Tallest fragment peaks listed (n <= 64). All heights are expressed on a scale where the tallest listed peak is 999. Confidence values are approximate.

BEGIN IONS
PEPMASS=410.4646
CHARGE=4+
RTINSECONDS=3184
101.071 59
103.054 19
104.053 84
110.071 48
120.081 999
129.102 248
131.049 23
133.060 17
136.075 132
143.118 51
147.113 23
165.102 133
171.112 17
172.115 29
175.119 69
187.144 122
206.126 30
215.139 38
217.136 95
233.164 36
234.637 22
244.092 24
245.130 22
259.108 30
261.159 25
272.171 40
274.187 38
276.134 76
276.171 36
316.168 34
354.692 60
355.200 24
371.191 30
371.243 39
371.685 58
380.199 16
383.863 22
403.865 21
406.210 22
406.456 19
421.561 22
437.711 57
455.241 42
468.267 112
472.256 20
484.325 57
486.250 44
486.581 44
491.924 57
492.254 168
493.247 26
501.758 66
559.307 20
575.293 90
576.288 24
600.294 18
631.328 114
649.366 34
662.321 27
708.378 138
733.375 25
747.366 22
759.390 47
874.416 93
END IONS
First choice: FQTLFKN(deam)QYGHVR [confident]
Modifications: deamidation on N7 | Chemical formula: C76H111N21O20 | Monoisotopic mass: 1637.8314 Da | Precursor error: -1.3 ppm | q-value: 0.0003 | Neutral mass: 1637.829 Da | Stretches of unproven order: F1-Q2
Fragment matches: 101.071 -> imm(Q) | 110.071 -> imm(H) | 120.081 -> imm(F) | 136.075 -> imm(Y) | 175.119 -> y1 | 187.144 -> internal TL-CO | 206.126 -> y3(2+) | 215.139 -> internal TL | 233.164 -> internal LF-CO | 234.637 -> y4(2+) | 244.092 -> internal N(deam)Q | 259.108 -> b2-NH3 | 261.159 -> internal LF | 274.187 -> y2 | 276.134 -> b2 | 276.171 -> internal FK | 316.168 -> y5(2+) | 371.685 -> y6-NH3(2+) | 380.199 -> y6(2+) | 383.863 -> y9(3+) | 406.210 -> precursor-NH3(4+) | 406.456 -> precursor-NH3(4+) isotope | 421.561 -> y10(3+) | 437.711 -> y7(2+) | 455.241 -> y11(3+) | 468.267 -> y4 | 472.256 -> b4-H2O | 493.247 -> y8-NH3(2+) | 501.758 -> y8(2+) | 575.293 -> y9(2+) | 631.328 -> y5 | 759.390 -> y6 | 874.416 -> y7

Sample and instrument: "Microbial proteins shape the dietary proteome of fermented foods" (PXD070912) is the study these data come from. The sample: material: tempeh; extract: SDS lysate, S-Trap tryptic peptides. The proteins underwent trypsin digestion. Measured on Orbitrap Exploris 480 (HCD).